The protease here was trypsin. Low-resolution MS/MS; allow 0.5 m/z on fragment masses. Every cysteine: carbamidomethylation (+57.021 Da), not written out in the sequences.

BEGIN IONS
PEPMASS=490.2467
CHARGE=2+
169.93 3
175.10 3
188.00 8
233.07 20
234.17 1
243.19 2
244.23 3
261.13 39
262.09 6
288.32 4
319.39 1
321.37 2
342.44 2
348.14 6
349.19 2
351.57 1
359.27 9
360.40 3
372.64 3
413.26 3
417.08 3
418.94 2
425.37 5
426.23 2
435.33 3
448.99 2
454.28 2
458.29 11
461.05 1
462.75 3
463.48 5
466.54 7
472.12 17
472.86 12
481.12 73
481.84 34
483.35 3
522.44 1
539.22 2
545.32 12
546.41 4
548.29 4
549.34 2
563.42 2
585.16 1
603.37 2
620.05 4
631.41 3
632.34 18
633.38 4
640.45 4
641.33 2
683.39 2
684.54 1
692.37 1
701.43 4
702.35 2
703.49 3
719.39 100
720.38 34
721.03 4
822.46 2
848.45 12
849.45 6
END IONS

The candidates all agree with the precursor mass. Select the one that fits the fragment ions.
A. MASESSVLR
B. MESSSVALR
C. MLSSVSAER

Candidate B.

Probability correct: 99%
Peak assignments:
y1: 175.10
a2: 233.07
b2: 261.13
y2: 288.32
b3: 348.14
y3: 359.27
b4-H2O: 417.08
y4: 458.29
precursor-H2O(2+): 481.12
y5: 545.32
y5 13C: 546.41
y6: 632.34
y6 13C: 633.38
y7-H2O: 701.43
y7: 719.39
y7 13C: 720.38
y8: 848.45
y8 13C: 849.45